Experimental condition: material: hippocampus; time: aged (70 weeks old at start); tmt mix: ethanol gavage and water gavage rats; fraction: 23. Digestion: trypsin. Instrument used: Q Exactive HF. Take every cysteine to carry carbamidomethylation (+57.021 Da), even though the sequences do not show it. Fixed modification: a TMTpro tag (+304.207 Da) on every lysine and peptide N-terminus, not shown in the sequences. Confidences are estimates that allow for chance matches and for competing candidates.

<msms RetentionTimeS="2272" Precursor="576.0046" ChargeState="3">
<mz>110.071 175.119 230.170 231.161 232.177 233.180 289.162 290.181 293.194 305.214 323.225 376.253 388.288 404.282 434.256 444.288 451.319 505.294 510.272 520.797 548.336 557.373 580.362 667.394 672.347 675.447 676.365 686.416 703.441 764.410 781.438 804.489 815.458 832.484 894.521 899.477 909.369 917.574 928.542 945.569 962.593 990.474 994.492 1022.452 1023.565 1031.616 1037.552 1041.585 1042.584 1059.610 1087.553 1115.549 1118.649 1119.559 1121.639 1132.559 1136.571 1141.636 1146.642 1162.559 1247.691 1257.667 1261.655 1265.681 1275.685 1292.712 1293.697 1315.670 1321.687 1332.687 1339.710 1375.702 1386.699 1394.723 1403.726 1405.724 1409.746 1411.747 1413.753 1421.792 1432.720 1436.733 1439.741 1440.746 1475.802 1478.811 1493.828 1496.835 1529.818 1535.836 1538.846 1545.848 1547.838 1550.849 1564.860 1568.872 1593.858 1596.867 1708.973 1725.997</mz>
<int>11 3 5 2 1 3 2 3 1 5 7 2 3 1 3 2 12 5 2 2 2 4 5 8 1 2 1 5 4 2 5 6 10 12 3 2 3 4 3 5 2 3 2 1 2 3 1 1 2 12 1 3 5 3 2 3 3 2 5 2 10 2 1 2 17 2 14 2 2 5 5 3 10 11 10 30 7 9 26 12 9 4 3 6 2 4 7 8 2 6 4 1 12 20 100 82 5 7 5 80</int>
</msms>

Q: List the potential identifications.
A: RLEELNSEK
Probability correct: 0.99

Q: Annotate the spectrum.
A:
231.16,b1++
305.21,whole tag
451.32,y1+
557.37,b2-NH3+
580.36,y2+
667.39,y3+
675.45,a3+
686.42,b3-NH3+
703.44,b3+
764.41,y4-NH3+
781.44,y4+
804.49,a4+
815.46,b4-NH3+
832.48,b4+
894.52,y5+
917.57,a5+
928.54,b5-NH3+
945.57,b5+
1023.57,y6+
1031.62,a6+
1042.58,b6-NH3+
1059.61,b6+
1118.65,a7+
1146.64,b7+
1247.69,a8+
1257.67,b8-H2O+
1265.68,y8+
1275.69,b8+
1726.00,precursor+

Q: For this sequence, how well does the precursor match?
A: The computed m/z is 576.0045; the error is therefore +0.1 ppm.

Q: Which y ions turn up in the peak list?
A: y1, y2, y3, y4, y5, y6 and y8.